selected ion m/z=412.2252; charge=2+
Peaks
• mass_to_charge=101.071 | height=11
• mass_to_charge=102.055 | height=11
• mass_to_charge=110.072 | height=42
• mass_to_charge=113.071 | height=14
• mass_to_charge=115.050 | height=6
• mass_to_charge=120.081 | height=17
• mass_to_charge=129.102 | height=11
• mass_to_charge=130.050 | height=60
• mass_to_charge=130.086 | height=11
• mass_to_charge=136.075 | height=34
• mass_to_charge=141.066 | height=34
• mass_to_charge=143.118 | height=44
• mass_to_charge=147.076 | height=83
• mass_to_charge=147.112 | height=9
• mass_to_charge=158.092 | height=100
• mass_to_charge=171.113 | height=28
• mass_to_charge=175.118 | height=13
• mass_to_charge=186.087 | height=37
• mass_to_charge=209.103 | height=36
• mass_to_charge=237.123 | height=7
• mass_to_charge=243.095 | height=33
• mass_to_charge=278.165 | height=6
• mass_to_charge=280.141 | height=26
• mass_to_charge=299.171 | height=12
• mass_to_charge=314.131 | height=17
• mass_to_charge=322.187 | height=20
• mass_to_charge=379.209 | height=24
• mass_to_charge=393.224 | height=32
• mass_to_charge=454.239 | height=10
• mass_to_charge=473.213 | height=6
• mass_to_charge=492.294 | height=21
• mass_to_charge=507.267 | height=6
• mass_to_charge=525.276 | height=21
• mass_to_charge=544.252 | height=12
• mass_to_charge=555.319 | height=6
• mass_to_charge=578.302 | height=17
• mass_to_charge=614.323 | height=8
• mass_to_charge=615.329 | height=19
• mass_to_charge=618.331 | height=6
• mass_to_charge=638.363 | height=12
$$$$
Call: NALAHAVQ
Estimated probability: 99%
Not ruled out: none
Mods: none
Precursor error: +1.3 ppm
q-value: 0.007
Peptide ends: one end was not made by the enzyme
Order taken from the database: N1-A2
Marked peaks: 101.071 (Q immonium); 110.072 (H immonium); 130.050 (y1-NH3); 143.118 (int AV-CO); 147.076 (y1); 158.092 (a2); 171.113 (int AV); 186.087 (b2); 209.103 (int AH); 280.141 (int AHA); 299.171 (b3); 322.187 (int LAH); 379.209 (int AHAV); 393.224 (int ALAH); 454.239 (y4); 507.267 (b5); 525.276 (y5); 578.302 (b6); 638.363 (y6)

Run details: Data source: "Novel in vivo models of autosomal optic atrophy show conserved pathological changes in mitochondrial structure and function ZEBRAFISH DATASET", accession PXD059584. Biological source: Danio rerio. The study tests how loss of Opa1, the gene behind autosomal optic atrophy, affects mitochondrial proteins in vivo, using zebrafish opa1 crispant larvae. Heads of opa1 crispant and buffer-injected control larvae at about 123 hours post fertilisation were compared by label-free proteomics. Sample details: material: larval heads. Proteolysis: trypsin. The data come from Q Exactive. Peaks come from MaxQuant's processed lists, in which most multiply charged fragments are given as 1+.